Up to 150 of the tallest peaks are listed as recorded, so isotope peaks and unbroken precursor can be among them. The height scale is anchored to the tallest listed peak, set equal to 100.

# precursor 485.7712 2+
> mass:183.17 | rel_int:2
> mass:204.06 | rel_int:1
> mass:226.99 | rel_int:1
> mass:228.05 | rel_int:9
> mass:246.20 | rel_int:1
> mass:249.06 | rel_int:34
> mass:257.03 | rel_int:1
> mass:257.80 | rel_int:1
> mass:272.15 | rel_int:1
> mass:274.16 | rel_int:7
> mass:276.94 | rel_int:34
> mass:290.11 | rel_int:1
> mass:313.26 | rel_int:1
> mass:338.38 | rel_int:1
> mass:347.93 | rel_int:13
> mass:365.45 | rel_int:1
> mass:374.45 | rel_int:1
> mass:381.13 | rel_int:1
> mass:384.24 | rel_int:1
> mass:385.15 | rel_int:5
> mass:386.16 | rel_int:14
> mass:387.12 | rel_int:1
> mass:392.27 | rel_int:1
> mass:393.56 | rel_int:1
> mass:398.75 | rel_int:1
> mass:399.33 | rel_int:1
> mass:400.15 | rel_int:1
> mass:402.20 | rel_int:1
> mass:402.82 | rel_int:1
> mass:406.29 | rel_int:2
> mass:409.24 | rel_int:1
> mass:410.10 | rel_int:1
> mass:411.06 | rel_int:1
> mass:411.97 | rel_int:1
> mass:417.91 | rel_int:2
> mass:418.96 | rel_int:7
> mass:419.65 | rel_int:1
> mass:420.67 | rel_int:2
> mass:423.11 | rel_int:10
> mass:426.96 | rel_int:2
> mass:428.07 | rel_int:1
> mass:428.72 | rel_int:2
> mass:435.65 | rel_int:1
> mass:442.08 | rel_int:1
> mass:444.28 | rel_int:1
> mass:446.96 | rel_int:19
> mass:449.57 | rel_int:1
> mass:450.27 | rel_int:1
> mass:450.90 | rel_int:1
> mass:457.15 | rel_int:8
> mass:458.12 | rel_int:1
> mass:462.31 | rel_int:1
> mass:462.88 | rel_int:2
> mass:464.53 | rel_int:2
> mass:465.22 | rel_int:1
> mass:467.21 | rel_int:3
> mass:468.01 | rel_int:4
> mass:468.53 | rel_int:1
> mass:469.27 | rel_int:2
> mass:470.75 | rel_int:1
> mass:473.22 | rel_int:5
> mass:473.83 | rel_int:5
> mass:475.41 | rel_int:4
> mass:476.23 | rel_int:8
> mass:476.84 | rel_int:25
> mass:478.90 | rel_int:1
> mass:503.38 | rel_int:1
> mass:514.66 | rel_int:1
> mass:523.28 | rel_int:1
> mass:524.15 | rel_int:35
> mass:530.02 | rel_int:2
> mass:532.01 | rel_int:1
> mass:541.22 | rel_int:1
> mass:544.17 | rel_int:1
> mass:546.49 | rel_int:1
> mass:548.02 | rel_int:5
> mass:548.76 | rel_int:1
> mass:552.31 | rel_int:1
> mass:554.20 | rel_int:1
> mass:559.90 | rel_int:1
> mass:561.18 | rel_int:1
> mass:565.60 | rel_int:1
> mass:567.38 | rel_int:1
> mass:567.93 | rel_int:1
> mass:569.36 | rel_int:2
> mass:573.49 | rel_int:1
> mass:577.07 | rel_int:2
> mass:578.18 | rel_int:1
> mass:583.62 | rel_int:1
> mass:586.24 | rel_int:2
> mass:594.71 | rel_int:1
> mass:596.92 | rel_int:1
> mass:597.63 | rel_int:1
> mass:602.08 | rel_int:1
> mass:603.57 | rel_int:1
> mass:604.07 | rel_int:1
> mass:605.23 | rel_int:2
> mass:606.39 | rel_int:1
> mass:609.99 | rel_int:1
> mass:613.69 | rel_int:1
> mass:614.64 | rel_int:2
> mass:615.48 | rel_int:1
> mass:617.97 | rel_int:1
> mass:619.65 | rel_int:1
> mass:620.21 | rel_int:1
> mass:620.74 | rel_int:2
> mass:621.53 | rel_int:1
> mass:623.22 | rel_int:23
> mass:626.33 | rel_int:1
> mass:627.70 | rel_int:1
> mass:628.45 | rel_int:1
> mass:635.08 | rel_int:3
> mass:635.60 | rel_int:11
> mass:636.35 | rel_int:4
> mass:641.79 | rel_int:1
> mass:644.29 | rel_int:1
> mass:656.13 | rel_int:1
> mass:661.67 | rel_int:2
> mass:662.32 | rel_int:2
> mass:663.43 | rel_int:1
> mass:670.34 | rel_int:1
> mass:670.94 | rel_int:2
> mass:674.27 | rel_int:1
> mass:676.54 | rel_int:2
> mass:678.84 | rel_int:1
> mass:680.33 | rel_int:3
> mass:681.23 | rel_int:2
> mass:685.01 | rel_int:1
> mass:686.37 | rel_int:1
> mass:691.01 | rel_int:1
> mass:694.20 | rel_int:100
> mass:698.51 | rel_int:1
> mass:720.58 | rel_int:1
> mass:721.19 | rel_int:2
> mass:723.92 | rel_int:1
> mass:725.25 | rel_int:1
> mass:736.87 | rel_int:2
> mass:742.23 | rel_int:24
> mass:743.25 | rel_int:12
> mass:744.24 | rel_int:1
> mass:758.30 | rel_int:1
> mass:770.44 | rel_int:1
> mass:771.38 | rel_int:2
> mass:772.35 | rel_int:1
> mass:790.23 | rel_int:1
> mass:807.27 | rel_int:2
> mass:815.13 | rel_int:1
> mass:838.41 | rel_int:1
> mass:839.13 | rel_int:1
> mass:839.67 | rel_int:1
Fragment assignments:
y4 423.11
y5 524.15
y6 623.22
y7 694.20
y8 807.27
b2 276.94
b3 347.93
b4 446.96
b5 548.02
y6-H2O 605.23
a2 249.06
parent-H2O 2+ 476.84
y6-H2O M+1 606.39
Best match: YLAVTPVAH
Match probability: 99%
Other possibilities: n/a
Modified residues: none | Calculated mass: 969.5284 Da | Error: -0.5 ppm | Observed mass: 969.528 Da

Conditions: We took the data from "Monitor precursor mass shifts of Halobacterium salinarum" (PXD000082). Species in the dataset: Halobacterium salinarum and Homo sapiens. The study monitors systematic precursor mass shifts in high-resolution LC-MS/MS proteomics data, using tryptic digests of Halobacterium salinarum NRC-1 lysates, including a gas vesicle-depleted lysate, and human lung adenocarcinoma cell line lysates. This run is a gas vesicle-depleted lysate of H. salinarum NRC-1. Enzymatic digestion was performed using trypsin. Instrument: LTQ Orbitrap; fragmentation: CID. Fragments were measured at unit resolution, so match them within 0.5 m/z.